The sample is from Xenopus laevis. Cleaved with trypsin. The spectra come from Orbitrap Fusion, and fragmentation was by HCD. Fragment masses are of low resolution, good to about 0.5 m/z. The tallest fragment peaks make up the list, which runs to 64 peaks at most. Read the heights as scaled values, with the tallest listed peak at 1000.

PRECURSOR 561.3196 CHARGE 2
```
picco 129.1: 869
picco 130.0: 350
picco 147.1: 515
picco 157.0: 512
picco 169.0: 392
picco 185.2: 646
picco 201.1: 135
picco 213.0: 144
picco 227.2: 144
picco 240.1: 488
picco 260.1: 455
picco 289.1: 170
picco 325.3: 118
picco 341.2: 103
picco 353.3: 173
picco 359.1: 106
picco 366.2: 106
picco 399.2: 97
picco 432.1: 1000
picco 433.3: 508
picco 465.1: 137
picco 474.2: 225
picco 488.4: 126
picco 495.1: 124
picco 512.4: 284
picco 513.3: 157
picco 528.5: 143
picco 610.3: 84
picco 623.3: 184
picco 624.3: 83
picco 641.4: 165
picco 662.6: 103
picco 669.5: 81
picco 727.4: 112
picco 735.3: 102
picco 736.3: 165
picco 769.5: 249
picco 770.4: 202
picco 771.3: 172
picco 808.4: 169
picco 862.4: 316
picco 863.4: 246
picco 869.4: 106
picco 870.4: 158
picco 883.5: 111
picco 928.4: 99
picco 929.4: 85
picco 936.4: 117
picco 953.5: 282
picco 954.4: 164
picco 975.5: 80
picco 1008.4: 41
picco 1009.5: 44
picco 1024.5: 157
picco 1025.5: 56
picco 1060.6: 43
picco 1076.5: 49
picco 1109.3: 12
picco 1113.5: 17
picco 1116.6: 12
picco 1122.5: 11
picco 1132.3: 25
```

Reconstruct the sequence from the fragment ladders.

The neutral mass of the precursor (m/z 561.3196, 2+) is 1120.625 Da.

y fragments, read from the C-terminus, starting with one water and one proton (19.018):
y1 147.1: +128.1 = K/Q
y2 260.1: +113.0 = L/I
y(n) 641.4: +381.3 = residues left unassigned
y(n) 769.5: +128.1 = K/Q
y(n) 953.5: +184.0 = a gap consistent with A + L/I, or P + S
y(n) 1024.5: +71.0 = A
The last y ion falls 97.1 short of MH+, which corresponds to P

b series (read from the N-terminus; start 1.007, a proton):
b2 169.0: +168.0 = a gap consistent with A + P
b3 240.1: +71.1 = A
b4 353.3: +113.2 = L/I
b6 610.3: +257.0 = a gap consistent with A + W, or E + K/Q, or R + T
b8 862.4: +252.1 = a gap consistent with D + H
b9 975.5: +113.1 = L/I
(MH+ - H2O) less the final b ion: 128.1 = K/Q

Between the cleavages of b 610.3 and y 641.4, by the precursor mass: 129.1 = E

From these steps alone: PAAL(K/Q)E[252.1 Da]L(K/Q). L is written for L/I.

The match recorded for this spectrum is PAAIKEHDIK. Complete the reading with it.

252.1: HD, 252.086 by calculation
Calculated mass 1120.624 Da; observed 1120.625 Da.

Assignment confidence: 99%
Assignments: 129.1: y1-18; 147.1: y1; 240.1: b3; 260.1: y2; 169.0: b2; 862.4: b8; 953.5: y8; 769.5: y6; 623.3: y5-18; 353.3: b4; 641.4: y5; 954.4: y8 13C; 1024.5: y9; 488.4: b9^2; 325.3: a4; 610.3: b6; 975.5: b9; 1025.5: y9 13C